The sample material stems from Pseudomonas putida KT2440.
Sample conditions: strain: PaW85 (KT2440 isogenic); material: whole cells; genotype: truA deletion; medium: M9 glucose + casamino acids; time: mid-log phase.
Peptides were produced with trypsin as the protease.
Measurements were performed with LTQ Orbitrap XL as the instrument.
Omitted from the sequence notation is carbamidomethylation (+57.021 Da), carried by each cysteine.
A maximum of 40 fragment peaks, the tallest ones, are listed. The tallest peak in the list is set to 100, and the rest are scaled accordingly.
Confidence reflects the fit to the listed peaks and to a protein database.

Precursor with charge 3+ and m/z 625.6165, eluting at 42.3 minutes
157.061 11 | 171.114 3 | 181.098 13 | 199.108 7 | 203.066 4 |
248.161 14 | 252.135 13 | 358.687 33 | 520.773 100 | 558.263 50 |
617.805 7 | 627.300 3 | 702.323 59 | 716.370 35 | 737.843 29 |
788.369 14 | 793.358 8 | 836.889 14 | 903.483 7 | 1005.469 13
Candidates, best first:
1. SDPTAPDSVSSDPDNKSR [highly likely]
Modifications: none | Chemical formula: C74H119N23O34 | Share of listed intensity explained: 62% | Source protein: Uncharacterized protein (PP_5643, A0A140FWJ5) | Species: Pseudomonas putida | Observed mass: 1873.828 Da
Annotation: 716.370 = y6 | 358.687 = y6 2+ | 1005.469 = y9 | 702.323 = y13 2+ | 737.843 = y14 2+ | 788.369 = y15 2+ | 836.889 = y16 2+ | 558.263 = y16 3+ | 203.066 = b2 | 171.114 = internal PT-CO | 181.098 = internal PT-H2O | 199.108 = internal PT